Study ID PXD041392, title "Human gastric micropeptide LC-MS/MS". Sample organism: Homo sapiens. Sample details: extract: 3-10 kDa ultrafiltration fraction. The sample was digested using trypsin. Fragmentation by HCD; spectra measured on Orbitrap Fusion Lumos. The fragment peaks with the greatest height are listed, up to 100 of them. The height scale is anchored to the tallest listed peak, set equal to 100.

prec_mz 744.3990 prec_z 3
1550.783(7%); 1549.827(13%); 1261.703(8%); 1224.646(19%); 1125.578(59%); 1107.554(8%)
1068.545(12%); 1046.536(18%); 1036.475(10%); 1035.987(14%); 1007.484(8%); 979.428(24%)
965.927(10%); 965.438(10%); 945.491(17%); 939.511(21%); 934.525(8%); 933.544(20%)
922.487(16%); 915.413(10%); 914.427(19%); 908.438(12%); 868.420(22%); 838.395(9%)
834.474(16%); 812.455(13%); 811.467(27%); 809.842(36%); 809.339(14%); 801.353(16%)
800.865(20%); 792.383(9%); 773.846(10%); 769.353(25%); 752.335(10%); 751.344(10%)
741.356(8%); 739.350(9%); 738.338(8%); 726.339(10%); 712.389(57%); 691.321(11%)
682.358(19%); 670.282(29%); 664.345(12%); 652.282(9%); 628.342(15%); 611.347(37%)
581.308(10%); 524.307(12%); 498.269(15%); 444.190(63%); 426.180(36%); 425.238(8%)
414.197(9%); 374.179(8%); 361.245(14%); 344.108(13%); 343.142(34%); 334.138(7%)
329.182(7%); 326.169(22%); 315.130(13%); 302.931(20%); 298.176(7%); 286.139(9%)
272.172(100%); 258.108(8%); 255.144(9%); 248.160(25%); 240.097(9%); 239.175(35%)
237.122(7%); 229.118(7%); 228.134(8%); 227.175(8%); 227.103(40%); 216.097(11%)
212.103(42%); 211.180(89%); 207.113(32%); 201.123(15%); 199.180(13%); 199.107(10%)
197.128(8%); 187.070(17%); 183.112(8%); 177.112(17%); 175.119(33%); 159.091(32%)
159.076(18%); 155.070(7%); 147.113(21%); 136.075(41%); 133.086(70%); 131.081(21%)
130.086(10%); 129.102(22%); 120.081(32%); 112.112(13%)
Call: (+26)-LVPNMTPEVVGEQVTSYLTK
ID confidence: 0.85
Theoretical neutral mass: 2230.1555 Da
Precursor error: +8.8 ppm
Explained intensity: 40%
Backbone bonds with an ion: 14 of 19
Peaks accounted for: y1 +K 147.11; y2 +T 248.16; y3 +L 361.25; y4 +Y 524.31; y5 +S 611.35; y6 +T 712.39; y8 +QV 939.51; y9 +E 1068.55; y10 +G 1125.58; y11 +V 1224.65; y14 +PEV 1549.83; y19(2+) 1046.54; b2 +(+26)-LV 239.18; b5 +PNM 581.31; b6 +T 682.36; y1-18 129.10; y1-17 130.09; y8-17 922.49; y10-18 1107.55; b6-18 664.35; a1 112.11; a2 211.18; int(VGE) 286.14; int(GEQ) 315.13; int(PEV) 326.17; int(QVT) 329.18; int(PNM) 343.14; int(VGEQ) 414.20; int(PEVV) 425.24; int(PNMT) 444.19; int(PNMTPE) 670.28; immonium Y 136.08